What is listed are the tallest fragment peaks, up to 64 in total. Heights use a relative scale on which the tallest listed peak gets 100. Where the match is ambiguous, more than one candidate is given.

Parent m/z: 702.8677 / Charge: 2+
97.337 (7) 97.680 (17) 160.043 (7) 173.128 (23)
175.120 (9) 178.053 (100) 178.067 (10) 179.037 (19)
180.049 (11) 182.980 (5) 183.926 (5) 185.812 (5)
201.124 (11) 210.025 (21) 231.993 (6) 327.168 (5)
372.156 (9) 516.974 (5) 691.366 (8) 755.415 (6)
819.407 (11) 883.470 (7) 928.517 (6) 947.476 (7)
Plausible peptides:
1) SLSGLQQQM(ox)LQR (0.90)
Theoretical neutral mass: 1403.7191 Da
Backbone bonds with an ion: 4 of 11
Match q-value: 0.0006
From protein: Uncharacterized protein (LtaPh_0704600, A0A640K9I7)
Neutral mass: 1403.721 Da
What each peak is: 173.128 a(2) | 201.124 b(2) | 175.120 y(1) | 691.366 y(5) | 947.476 y(7) | 755.415 y(6)-CH4SO | 327.168 b(4)-H2O

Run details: The study covers Leishmania tarentolae and Trypanosoma cruzi cruzi. Digestion was done with trypsin. MS used: Q Exactive.